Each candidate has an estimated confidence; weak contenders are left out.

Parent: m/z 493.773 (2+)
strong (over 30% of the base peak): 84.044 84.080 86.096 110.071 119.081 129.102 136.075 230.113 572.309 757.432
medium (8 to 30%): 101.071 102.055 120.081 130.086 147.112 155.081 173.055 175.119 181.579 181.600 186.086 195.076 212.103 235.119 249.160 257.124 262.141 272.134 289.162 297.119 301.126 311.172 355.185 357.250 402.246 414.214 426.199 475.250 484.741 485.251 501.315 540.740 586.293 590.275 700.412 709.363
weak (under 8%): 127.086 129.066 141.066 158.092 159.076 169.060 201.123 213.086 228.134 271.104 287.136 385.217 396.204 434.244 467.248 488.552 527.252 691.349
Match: TQGQAVLNR
ID confidence: secure, 99%
Mods: none; Formula: C40H71N15O14; Theoretical neutral mass: 985.5305 Da; Intensity explained: 37%; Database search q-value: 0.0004; Protein's organism: Homo sapiens; Neutral mass: 985.531 Da
Annotation: 175.119 -> y1+, 289.162 -> y2+, 402.246 -> y3+, 501.315 -> y4+, 700.412 -> y6+, 757.432 -> y7+, 230.113 -> b2+, 287.136 -> b3+, 158.092 -> y1-NH3+, 272.134 -> y2-NH3+, 385.217 -> y3-NH3+, 212.103 -> b2-H2O+, 213.086 -> b2-NH3+, 257.124 -> int GQA, 84.044 -> Imm-Q-NH3, 86.096 -> Imm-L/I, 101.071 -> Imm-Q

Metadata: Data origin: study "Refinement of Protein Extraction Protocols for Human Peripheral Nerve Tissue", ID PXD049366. The biological material was derived from Homo sapiens. Recorded for this sample: material: sural nerve tissue, fresh frozen; extract: RIPA buffer then 8 M urea, Bullet Blender; dose: 10000 µg tissue. The digesting enzyme was trypsin. Run on Orbitrap Eclipse, fragmented with HCD.